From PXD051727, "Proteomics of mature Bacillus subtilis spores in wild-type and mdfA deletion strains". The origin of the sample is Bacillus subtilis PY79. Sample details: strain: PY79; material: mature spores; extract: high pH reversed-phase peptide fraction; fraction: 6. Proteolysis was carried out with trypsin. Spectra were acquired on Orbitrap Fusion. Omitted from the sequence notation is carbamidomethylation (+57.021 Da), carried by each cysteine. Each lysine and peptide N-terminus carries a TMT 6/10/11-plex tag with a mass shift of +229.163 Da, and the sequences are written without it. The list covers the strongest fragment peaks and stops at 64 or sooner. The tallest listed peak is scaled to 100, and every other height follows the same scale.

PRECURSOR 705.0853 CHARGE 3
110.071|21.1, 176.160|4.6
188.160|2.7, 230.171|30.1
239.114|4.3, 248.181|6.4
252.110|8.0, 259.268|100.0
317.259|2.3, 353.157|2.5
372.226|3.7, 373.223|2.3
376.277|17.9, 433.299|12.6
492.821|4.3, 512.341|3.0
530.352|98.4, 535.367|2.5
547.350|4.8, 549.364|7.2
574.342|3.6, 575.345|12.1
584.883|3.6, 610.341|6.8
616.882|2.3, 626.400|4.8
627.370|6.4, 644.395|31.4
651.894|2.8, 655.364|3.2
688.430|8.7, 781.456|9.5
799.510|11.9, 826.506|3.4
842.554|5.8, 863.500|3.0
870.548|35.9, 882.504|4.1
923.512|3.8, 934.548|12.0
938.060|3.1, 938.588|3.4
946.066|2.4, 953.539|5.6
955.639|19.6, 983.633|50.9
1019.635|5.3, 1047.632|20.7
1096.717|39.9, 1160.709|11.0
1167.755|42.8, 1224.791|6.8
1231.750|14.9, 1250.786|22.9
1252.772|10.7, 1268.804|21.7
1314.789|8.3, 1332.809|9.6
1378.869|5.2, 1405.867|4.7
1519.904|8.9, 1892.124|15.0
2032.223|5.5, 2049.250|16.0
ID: M[Oxidation]KEAIIATHNPGK - 99%
Theoretical neutral mass: 2112.2334 Da
Protein match: dITP/XTP pyrophosphatase (ysnA, P94558)
Neutral mass: 2112.234 Da
Matched peaks: 110.071 imm. H, 230.171 intact tag, 353.157 internal-THN, 376.277 y1, 433.299 y2, 512.341 y3-H2O, 530.352 y3, 627.370 y4-NH3, 644.395 y4, 781.456 y5, 799.510 b3-CH4SO, 870.548 b4-CH4SO, 882.504 y6, 934.548 b4, 953.539 y7, 983.633 b5-CH4SO, 1019.635 a5, 1047.632 b5, 1096.717 b6-CH4SO, 1160.709 b6, 1167.755 b7-CH4SO, 1231.750 b7, 1268.804 b8-CH4SO, 1314.789 b8-H2O, 1332.809 b8, 1405.867 b9-CH4SO, 1519.904 b10-CH4SO